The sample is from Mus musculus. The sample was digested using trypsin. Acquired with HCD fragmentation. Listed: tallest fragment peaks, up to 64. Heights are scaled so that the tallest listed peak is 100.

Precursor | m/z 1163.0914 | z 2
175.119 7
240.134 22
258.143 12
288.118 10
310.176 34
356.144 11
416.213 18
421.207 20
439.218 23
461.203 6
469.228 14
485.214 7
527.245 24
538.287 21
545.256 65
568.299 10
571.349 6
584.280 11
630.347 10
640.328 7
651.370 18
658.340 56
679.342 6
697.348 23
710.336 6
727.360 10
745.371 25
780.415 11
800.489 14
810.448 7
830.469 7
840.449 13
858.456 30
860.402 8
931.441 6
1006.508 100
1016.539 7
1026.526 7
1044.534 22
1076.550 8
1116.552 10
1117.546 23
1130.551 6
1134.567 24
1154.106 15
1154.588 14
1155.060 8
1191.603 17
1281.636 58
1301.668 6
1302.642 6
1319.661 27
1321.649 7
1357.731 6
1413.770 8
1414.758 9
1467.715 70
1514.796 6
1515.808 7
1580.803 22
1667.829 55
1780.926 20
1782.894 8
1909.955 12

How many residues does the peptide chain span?
19 residues long.

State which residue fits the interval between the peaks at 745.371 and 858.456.
The difference is 113.085, which corresponds to leucine or isoleucine (L/I), residue mass 113.084.

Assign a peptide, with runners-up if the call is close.
SAEKEISLWFQPEELVEYK
Conf.: confident
Alternative assignments: -

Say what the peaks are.
240.134	internal EK-H2O
258.143	internal EK
288.118	b3
310.176	y2
356.144	internal PEE
416.213	b4
421.207	y3-H2O
439.218	y3
469.228	internal PEEL
527.245	b5-H2O
538.287	y4
545.256	b5
568.299	internal PEELV
630.347	a6
640.328	b6-H2O
651.370	y5
658.340	b6
727.360	b7-H2O
745.371	b7
780.415	y6
840.449	b8-H2O
858.456	b8
1006.508	y8
1016.539	a9
1026.526	b9-H2O
1044.534	b9
1116.552	y9-H2O
1117.546	y9-NH3
1134.567	y9
1191.603	b10
1281.636	y10
1302.642	b11-NH3
1319.661	b11
1467.715	y11
1580.803	y12
1667.829	y13
1780.926	y14
1909.955	y15

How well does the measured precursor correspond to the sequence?
Against the calculated m/z of 1163.0861, the error is +4.6 ppm.

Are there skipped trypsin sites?
It contains 1, located after K4.